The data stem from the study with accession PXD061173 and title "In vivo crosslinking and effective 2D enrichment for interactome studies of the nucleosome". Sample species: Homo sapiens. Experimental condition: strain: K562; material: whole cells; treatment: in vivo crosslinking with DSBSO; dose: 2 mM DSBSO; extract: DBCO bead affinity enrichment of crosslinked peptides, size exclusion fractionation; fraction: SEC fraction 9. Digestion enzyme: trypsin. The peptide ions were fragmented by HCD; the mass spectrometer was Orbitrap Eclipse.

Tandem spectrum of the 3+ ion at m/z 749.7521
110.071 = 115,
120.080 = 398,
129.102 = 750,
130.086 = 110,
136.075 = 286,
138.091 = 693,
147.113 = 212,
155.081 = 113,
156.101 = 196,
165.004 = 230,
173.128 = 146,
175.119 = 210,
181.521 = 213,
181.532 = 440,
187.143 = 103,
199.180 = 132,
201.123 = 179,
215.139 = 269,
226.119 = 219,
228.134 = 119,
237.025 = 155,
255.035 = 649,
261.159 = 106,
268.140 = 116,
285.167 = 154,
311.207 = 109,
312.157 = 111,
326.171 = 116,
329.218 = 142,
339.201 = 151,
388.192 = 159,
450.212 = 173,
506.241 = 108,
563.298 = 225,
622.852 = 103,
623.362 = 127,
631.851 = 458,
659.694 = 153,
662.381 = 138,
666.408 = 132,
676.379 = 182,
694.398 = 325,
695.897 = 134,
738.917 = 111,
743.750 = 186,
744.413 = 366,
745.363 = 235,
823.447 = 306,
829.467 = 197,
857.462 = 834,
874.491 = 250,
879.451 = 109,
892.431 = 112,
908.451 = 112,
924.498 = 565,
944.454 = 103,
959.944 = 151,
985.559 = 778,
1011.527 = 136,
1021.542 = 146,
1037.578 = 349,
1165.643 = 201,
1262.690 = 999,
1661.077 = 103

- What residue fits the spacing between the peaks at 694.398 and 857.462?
  A difference of 163.064 is observed; it matches tyrosine (Y), residue mass 163.063.

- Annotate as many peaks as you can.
  y12 (1262.690), b7 (857.462), b8 (985.559), y8 (924.498), y12++ (631.851), immonium F (120.080), y9 (1037.578), b6 (694.398), y7 (823.447), immonium Y (136.075), internal-LT (215.139), y5 (563.298), internal-PGA (226.119), y1 (175.119), y11 (1165.643), a7 (829.467), precursor-H2O+++ (743.750), y6 (676.379), internal-LS (201.123), y4 (450.212), b2 (285.167), internal-PLQ (339.201), internal-LS-CO (173.128), b12++ (662.381), y13++ (695.897), a6 (666.408), b5 (623.362), b2-NH3 (268.140), internal-PG (155.081), internal-FL (261.159), internal-LT-CO (187.143)

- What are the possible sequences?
  QRPLQAYKPGALTFLLSMGR
ID confidence: 99%
Could also be: none